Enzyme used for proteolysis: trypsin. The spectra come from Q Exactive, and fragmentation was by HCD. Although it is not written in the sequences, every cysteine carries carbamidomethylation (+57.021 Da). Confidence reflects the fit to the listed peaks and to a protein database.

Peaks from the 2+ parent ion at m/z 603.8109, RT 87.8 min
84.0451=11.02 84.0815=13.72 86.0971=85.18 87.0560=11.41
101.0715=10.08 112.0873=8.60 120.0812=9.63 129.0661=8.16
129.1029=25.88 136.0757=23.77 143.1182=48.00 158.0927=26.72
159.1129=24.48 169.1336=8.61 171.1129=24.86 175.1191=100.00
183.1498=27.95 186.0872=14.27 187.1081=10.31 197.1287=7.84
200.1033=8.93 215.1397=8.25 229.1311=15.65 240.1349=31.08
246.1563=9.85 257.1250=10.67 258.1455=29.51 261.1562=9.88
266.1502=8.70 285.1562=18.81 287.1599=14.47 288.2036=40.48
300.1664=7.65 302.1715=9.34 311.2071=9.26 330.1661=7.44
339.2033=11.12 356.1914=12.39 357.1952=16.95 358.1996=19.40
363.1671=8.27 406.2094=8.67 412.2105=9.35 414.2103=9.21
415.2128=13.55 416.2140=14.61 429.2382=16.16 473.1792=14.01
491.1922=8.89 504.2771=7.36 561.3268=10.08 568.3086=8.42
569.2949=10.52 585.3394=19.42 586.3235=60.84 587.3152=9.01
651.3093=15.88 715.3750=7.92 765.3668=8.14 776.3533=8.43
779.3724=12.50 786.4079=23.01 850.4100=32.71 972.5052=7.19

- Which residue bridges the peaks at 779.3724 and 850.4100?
  That is a gap of 71.0376, so it matches alanine (A) (residue mass 71.0371).

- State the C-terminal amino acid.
  Arginine, R.

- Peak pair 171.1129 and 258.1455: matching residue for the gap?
  A residue mass of 87.0320, that of serine (S), matches the observed gap of 87.0326.

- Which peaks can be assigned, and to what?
  175.1191 y1 +R | 288.2036 y2 +L | 504.2771 y4 +TD | 651.3093 y5 +M[Oxidation] | 779.3724 y6 +Q | 850.4100 y7 +A | 171.1129 b2 +GL | 258.1455 b3 +S | 158.0927 y1-NH3 | 587.3152 y5-CH4SO | 715.3750 y6-CH4SO | 786.4079 y7-CH4SO | 972.5052 y9-CH4SO | 240.1349 b3-H2O | 339.2033 b4-H2O | 143.1182 a2 | 159.1129 internal-SV-CO | 187.1081 internal-SV | 200.1033 internal-AQ | 330.1661 internal-TDL | 84.0451 immonium Q-NH3 | 86.0971 immonium L/I | 101.0715 immonium Q | 112.0873 immonium R-NH3

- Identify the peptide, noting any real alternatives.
  GLSVAQM[Oxidation]TDLR
Confidence: 99%

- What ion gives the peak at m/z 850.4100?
  Peak at m/z 850.4100, assigned y7: the last 7 residues (AQMTDLR), charge 1+.